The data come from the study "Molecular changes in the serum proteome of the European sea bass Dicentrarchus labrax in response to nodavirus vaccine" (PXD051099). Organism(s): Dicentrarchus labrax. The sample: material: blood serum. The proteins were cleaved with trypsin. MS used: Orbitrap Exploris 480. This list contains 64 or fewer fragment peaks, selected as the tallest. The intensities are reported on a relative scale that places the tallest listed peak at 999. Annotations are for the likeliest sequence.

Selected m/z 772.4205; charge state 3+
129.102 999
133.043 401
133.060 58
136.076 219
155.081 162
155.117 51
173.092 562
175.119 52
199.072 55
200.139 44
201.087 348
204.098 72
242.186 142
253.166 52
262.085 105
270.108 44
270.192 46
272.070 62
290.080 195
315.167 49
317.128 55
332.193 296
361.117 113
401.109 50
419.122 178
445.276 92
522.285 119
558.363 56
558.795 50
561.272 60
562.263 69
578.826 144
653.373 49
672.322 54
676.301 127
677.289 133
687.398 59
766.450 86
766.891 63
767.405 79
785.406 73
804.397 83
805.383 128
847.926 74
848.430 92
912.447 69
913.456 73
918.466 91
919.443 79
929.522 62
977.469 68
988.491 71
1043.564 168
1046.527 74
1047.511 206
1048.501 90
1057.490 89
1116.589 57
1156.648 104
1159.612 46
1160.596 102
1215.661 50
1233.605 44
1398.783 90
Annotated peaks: 136.08 = imm(Y), 1043.56 = b(9)+, 578.83 = b(10)++, 676.30 = y(6)+, 522.29 = b(9)++, 1156.65 = b(10)+, 1398.78 = b(12)+, 766.45 = b(7)+, 804.40 = y(7)+, 1046.53 = y(9)+, 766.89 = y(13)-NH3++, 929.52 = b(8)+, 561.27 = y(5)+, 253.17 = b(2)-NH3+, 175.12 = y(1)+, 315.17 = int KDA, 653.37 = b(6)+, 1159.61 = y(10)+, 270.19 = b(2)+
Likeliest peptide: LRPASQLYNIIEIKDANSNR
Confidence: confident, 99%
PTMs: none
Elemental formula: C100H167N31O32
Precursor mass error: +0.1 ppm
Intensity explained: 22%
Further peaks fit a co-eluting peptide: AEC(+57.02)EEYC(+57.02)GVVKDDAELLKAN/3 at m/z 771.68, with 133.06 = y(1)+, 201.09 = b(2)+, 204.10 = y(2)+, 332.19 = y(3)+, 361.12 = b(3)+, 445.28 = y(4)+, 558.36 = y(5)+, 988.49 = y(9)+, 1116.59 = y(10)+, 1215.66 = y(11)+